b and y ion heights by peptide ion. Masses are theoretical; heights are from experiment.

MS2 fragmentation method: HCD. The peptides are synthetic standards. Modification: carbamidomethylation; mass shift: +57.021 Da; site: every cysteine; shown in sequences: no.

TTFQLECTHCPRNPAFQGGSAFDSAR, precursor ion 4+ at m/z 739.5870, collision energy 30
203.103	42	b2
246.156	1	y2
298.145	7	y5++
333.188	40	y3
333.664	1	y6++
377.180	6	y7++
448.215	38	y4
478.230	7	b4
498.231	2	y10++
591.314	2	b5
595.283	71	y5
605.275	5	b15+++
655.810	2	y13++
666.321	38	y6
696.984	1	b17+++
715.991	2	b18+++
753.353	30	y7
789.011	8	y21+++
810.374	28	y8
823.364	12	b13++
826.706	13	y22+++
839.408	16	y16++
867.396	100	y9
869.392	21	y23+++
871.891	6	b14++
880.387	15	b7
907.409	51	b15++
918.415	37	y24+++
919.424	38	y17++
980.943	35	b16++
981.435	42	b8
987.953	8	y18++
995.454	18	y10
1038.477	5	y19++
1044.973	14	b17++
1073.483	6	b18++
1101.994	6	b19++
1118.492	6	y20++
1118.494	6	b9
1142.522	7	y11
1183.013	6	y21++
1239.556	5	y22++

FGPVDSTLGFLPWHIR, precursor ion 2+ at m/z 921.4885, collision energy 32
175.119	13	y1
205.097	2	b2
288.203	10	y2
302.150	12	b3
401.218	7	b4
425.262	13	y3
516.245	13	b5
603.277	3	b6
611.341	6	y4
663.870	1	y11++
704.325	2	b7
708.394	92	y5
721.383	3	y12++
817.409	4	b8
819.444	12	y14++
821.478	30	y6
847.954	5	y15++
874.430	3	b9
968.547	24	y7
1021.499	3	b10
1025.568	100	y8
1134.583	3	b11
1138.652	45	y9
1239.700	26	y10
1326.732	39	y11
1441.759	46	y12
1540.827	7	y13
1554.774	2	b14
1637.880	1	y14
1667.858	1	b15

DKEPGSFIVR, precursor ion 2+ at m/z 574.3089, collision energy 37
175.119	26	y1
244.129	17	b2
274.187	4	y2
373.172	24	b3
387.271	3	y3
388.227	5	y7++
470.225	1	b4
516.795	2	y9++
534.340	2	y4
621.372	3	y5
678.393	9	y6
775.446	100	y7
904.489	15	y8

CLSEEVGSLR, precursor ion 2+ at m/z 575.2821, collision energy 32
175.119	5	y1
274.122	17	b2
288.203	1	y2
361.154	8	b3
375.235	2	y3
432.257	18	y4
490.197	1	b4
531.325	17	y5
619.239	1	b5
660.367	19	y6
789.410	17	y7
876.442	100	y8
989.526	6	y9

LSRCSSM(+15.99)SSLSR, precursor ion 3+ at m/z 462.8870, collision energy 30
175.119	63	y1
201.123	30	b2
262.151	19	y2
375.235	29	y3
462.267	94	y4
549.299	100	y5
593.769	17	y10++
604.287	11	b5
637.285	66	y11++
691.319	16	b6
696.334	14	y6

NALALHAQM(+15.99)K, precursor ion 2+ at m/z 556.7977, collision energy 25
147.113	11	y1
186.087	66	b2
294.148	14	y2
299.171	89	b3
315.655	2	y5++
370.208	59	b4
372.197	4	y6++
407.716	12	y7++
410.227	2	b8++
422.207	11	y3
464.258	99	y8++
483.293	14	b5
483.745	3	b9++
493.244	37	y4
499.776	30	y9++
620.352	21	b6
630.303	71	y5
691.389	12	b7
743.387	57	y6
814.424	100	y7
819.447	13	b8
927.508	38	y8
966.483	11	b9
998.545	1	y9

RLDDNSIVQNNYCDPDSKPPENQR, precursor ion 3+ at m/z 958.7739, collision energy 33
175.119	4	y1
270.192	1	b2
303.178	2	y2
322.162	3	y5++
370.688	18	y6++
385.219	6	b3
407.706	1	b7++
417.220	7	y3
434.735	1	y7++
457.241	1	b8++
478.251	4	y8++
500.246	14	b4
535.765	1	y9++
546.263	2	y4
578.291	1	b10++
584.291	12	y10++
614.289	3	b5
635.313	2	b11++
641.805	1	y11++
643.316	16	y5
701.321	10	b6
716.844	1	b12++
721.820	1	y12++
740.369	100	y6
803.352	1	y13++
814.405	19	b7
868.464	5	y7
913.474	19	b8
955.496	14	y8
1041.532	10	b9
1070.522	3	y9
1116.503	1	b19++
1155.575	6	b10
1167.575	25	y10
1269.618	6	b11
1282.602	4	y11
1432.682	2	b12
1442.633	3	y12
1592.712	2	b13
1605.696	1	y13
1707.739	9	b14

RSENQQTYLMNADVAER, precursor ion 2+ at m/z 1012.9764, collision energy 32
175.119	49	y1
244.140	3	b2
304.162	2	y2
373.183	12	b3
375.199	7	y3
474.267	100	y4
487.226	7	b4
560.773	5	b9++
589.294	4	y5
615.284	7	b5
660.331	4	y6
718.833	5	b12++
743.343	5	b6
774.374	3	y7
776.346	2	b13++
844.391	5	b7
905.415	5	y8
1007.454	11	b8
1018.499	6	y9
1120.538	12	b9
1181.562	6	y10
1251.579	13	b10
1282.610	7	y11
1365.622	3	b11
1410.668	5	y12
1436.659	4	b12
1538.727	6	y13
1551.686	64	b13
1650.754	3	b14
1652.770	7	y14
1721.791	3	b15
1850.834	14	b16
1868.844	7	y16

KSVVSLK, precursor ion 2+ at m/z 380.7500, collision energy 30
147.113	34	y1
216.134	4	b2
260.197	12	y2
315.203	2	b3
347.229	30	y3
414.271	3	b4
446.297	20	y4
501.303	5	b5
545.366	25	y5
614.387	10	b6
632.398	100	y6

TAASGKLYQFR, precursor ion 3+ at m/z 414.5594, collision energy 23
173.092	19	b2
175.119	1	y1
244.129	2	b3
322.187	1	y2
331.161	1	b4
363.700	1	y5++
388.183	1	b5
396.716	1	b8++
427.748	2	y6++
450.246	2	y3
456.259	6	y7++
499.775	22	y8++
535.293	100	y9++
570.812	24	y10++
613.309	6	y4
629.362	1	b7
726.393	5	y5
911.510	1	y7
998.542	1	y8

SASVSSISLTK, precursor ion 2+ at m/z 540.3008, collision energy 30
147.113	4	y1
159.076	38	b2
246.108	19	b3
248.160	8	y2
345.177	1	b4
361.245	3	y3
417.750	1	y8++
432.209	1	b5
448.277	14	y4
561.361	7	y5
648.393	18	y6
735.425	100	y7
834.493	21	y8
921.525	58	y9
992.562	1	y10